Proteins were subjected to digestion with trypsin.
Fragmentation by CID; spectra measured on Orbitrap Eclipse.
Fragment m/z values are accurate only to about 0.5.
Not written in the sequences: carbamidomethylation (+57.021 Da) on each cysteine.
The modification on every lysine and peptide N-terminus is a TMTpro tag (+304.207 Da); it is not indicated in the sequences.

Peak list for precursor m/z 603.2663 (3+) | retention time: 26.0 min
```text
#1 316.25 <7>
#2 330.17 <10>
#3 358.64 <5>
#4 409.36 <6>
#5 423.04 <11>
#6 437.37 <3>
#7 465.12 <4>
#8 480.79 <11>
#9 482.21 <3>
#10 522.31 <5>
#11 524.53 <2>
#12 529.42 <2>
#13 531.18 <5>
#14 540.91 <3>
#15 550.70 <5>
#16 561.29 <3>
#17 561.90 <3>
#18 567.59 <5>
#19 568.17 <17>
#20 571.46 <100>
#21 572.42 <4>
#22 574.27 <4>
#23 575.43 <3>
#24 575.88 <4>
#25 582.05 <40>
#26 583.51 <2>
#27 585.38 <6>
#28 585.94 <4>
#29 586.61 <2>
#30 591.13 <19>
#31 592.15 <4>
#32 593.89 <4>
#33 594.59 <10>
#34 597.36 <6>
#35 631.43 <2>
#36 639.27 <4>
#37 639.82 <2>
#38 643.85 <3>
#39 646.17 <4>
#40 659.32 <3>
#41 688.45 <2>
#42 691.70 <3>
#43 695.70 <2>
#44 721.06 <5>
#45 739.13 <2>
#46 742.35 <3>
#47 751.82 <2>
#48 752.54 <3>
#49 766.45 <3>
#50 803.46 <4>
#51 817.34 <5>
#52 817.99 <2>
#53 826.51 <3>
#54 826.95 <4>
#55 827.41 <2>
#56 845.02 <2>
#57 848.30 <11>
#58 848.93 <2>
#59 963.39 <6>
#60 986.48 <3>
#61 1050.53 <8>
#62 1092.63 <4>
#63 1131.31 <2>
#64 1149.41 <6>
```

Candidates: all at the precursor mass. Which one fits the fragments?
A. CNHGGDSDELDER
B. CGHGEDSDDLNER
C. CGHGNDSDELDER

Answer: B, CGHGEDSDDLNER. b and y ions that find a matching peak: 7 for A, 23 for B and 13 for C.

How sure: almost certain, 99%
Matched peaks: b8++ at 582.05 | b5++ at 423.04 | b6++ at 480.79 | y7+ at 848.30 | b3++ at 330.17 | y10+ at 1149.41 | y8+ at 963.39 | y4+ at 531.18 | b2+ at 522.31 | b9++ at 639.27 | b1+ at 465.12 | y8++ at 482.21 | b3+ at 659.32 | y11++ at 643.85